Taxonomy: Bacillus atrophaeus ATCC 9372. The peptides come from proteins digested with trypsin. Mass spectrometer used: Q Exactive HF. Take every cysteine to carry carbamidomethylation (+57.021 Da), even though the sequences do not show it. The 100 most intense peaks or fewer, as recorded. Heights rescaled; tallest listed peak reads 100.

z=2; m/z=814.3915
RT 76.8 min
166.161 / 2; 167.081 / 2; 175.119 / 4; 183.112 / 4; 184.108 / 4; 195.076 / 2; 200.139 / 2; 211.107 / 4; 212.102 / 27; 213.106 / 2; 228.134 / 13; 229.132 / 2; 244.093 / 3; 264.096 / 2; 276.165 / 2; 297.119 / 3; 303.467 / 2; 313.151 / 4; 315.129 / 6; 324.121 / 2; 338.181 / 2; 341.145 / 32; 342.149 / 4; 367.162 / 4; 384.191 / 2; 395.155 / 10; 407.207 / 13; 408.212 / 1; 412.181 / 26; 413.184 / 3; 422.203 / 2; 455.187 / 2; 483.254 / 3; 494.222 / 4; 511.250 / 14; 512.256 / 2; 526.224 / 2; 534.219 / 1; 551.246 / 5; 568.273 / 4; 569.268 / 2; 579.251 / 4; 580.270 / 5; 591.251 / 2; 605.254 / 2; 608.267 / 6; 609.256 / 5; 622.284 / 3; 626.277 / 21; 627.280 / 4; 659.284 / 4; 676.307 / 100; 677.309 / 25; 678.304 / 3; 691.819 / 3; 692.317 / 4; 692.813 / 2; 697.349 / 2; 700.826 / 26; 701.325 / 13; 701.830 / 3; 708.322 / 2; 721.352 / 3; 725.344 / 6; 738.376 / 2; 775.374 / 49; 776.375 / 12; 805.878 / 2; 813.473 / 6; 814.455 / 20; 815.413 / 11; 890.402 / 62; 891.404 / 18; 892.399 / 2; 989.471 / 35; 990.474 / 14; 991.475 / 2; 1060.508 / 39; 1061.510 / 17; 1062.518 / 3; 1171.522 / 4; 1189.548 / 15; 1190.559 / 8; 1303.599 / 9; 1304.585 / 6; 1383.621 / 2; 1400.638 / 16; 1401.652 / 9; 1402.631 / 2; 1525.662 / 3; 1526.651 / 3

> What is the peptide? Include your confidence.
  LNPNEAVDVPGDMTR | confident

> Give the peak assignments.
{"175.119": "y1+", "276.165": "y2+", "407.207": "y3+", "579.251": "y5+", "676.307": "y6+", "775.374": "y7+", "890.402": "y8+", "989.471": "y9+", "1060.508": "y10+", "1189.548": "y11+", "1303.599": "y12+", "1400.638": "y13+", "700.826": "y13++", "228.134": "b2+", "568.273": "b5+", "738.376": "b7+", "659.284": "y6-NH3+", "1383.621": "y13-NH3+", "691.819": "y13-H2O++", "692.317": "y13-NH3++", "211.107": "b2-NH3+", "422.203": "b4-NH3+", "551.246": "b5-NH3+", "622.284": "b6-NH3+", "721.352": "b7-NH3+", "200.139": "a2+", "805.878": "precursor-NH3++", "184.108": "int. NP-CO", "212.102": "int. NP", "244.093": "int. NE", "297.119": "int. NEA-H2O", "315.129": "int. NEA", "341.145": "int. PNE", "412.181": "int. PNEA", "455.187": "int. NPNE", "511.250": "int. PNEAV", "626.277": "int. PNEAVD", "213.106": "int. NP M+1", "342.149": "int. PNE M+1", "408.212": "y3+ M+1", "413.184": "int. PNEA M+1", "512.256": "int. PNEAV M+1", "627.280": "int. PNEAVD M+1", "677.309": "y6+ M+1", "692.813": "y13-NH3++ M+1", "701.325": "y13++ M+1", "701.830": "y13++ M+2", "776.375": "y7+ M+1", "891.404": "y8+ M+1", "990.474": "y9+ M+1", "991.475": "y9+ M+2", "1061.510": "y10+ M+1", "1062.518": "y10+ M+2", "1190.559": "y11+ M+1", "1401.652": "y13+ M+1"}

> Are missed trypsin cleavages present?
Zero.

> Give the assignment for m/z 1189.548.
m/z 1189.548 is labelled y11+, which refers to the last 11 residues (EAVDVPGDMTR), charge 1+.